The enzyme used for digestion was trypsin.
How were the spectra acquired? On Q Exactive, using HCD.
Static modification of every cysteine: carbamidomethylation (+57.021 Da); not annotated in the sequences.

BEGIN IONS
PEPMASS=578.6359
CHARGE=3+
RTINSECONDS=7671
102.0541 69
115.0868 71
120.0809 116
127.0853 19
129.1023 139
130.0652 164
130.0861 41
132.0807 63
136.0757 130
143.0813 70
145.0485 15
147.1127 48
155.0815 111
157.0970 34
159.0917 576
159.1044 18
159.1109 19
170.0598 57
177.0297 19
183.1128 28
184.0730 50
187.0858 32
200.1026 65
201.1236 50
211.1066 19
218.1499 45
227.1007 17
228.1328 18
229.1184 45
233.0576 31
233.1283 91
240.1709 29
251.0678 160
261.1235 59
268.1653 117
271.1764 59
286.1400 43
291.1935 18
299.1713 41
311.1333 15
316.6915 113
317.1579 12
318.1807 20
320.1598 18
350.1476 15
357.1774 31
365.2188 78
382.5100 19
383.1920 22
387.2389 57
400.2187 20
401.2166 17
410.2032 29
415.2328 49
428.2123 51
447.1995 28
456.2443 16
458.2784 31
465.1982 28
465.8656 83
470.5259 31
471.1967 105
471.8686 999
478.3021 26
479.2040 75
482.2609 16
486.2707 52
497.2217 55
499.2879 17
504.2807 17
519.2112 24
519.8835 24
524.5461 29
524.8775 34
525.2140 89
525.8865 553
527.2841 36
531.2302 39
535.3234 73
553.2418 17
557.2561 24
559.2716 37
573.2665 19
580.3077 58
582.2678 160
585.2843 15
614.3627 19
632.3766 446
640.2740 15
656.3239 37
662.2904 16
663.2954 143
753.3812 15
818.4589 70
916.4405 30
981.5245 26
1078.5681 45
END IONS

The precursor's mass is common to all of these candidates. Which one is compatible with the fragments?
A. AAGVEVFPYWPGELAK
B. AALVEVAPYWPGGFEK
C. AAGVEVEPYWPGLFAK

C.

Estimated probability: 99%
Peaks accounted for: 159.09 [imm(W)], 632.38 [y6], 129.10 [y1-18], 136.08 [imm(Y)], 268.17 [y5^2+], 120.08 [imm(F)], 316.69 [y6^2+], 365.22 [y3], 535.32 [y5], 115.09 [a2], 818.46 [y7], 143.08 [b2], 102.05 [imm(E)], 200.10 [b3], 271.18 [a4], 486.27 [internal PGLFA], 428.21 [b5], 201.12 [y2-17], 415.23 [internal PGLF], 147.11 [y1], 1078.57 [y9], 218.15 [y2], 286.14 [internal GVE], 299.17 [b4], 130.09 [y1-17], 656.32 [b7], 527.28 [b6], 357.18 [internal AGVE], 916.44 [b9], 410.20 [b5-18], 447.20 [internal PYW], 183.11 [y3^2+], 478.30 [y4], 981.52 [y8], 400.22 [a5], 318.18 [internal GLF], 228.13 [internal AGV], 401.22 [y7-17^2+], 499.29 [a6], 753.38 [b8]